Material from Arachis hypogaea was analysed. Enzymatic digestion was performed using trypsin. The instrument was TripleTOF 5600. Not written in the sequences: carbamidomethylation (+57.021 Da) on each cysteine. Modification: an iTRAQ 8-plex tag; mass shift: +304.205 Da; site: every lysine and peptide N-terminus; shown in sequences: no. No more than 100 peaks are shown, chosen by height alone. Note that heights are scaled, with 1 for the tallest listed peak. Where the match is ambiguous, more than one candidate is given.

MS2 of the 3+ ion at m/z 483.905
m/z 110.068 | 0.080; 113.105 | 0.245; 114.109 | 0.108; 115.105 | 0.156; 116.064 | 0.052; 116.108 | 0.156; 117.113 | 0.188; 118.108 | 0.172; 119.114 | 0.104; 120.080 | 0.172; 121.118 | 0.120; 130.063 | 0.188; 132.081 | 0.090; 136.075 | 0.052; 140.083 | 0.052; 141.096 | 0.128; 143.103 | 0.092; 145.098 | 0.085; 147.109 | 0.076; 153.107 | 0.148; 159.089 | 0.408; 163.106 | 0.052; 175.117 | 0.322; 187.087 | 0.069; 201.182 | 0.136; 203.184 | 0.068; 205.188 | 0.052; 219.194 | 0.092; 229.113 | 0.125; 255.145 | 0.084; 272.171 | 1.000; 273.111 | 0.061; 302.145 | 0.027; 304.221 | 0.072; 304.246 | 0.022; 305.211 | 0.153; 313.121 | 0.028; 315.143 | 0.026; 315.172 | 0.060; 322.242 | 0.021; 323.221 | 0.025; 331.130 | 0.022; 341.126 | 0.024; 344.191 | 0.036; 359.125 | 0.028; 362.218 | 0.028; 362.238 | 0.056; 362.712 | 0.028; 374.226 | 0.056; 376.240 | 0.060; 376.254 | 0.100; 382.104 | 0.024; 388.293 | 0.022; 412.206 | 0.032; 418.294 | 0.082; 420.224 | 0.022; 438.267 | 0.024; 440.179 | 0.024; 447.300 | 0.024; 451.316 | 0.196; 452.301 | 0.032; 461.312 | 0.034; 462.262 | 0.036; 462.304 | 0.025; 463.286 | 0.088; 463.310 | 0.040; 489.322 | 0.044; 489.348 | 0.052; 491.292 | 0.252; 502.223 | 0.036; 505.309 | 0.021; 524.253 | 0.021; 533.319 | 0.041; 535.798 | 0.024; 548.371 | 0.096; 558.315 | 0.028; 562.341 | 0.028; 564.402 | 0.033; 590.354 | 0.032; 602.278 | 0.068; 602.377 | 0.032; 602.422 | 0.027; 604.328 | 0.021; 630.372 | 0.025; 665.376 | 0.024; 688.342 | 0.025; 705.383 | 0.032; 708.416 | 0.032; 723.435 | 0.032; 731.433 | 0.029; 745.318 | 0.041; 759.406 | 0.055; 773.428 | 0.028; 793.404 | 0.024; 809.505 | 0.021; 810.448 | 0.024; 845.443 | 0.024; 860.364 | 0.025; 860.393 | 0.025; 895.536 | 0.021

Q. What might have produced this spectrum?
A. WVDGWDDPR
Certainty: 0.99

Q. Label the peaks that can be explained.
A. 113.105 [reporter]; 114.109 [reporter]; 115.105 [reporter]; 116.108 [reporter]; 117.113 [reporter]; 118.108 [reporter]; 119.114 [reporter]; 121.118 [reporter]; 159.089 [imm. W]; 175.117 [y(1)]; 255.145 [y(2)-NH3]; 272.171 [y(2)]; 305.211 [tag ion]; 463.286 [a(1)]; 491.292 [b(1)]; 502.223 [y(4)]; 590.354 [b(2)]; 705.383 [b(3)]; 745.318 [y(6)]; 860.364 [y(7)]

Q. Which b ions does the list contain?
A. b1, b2 and b3.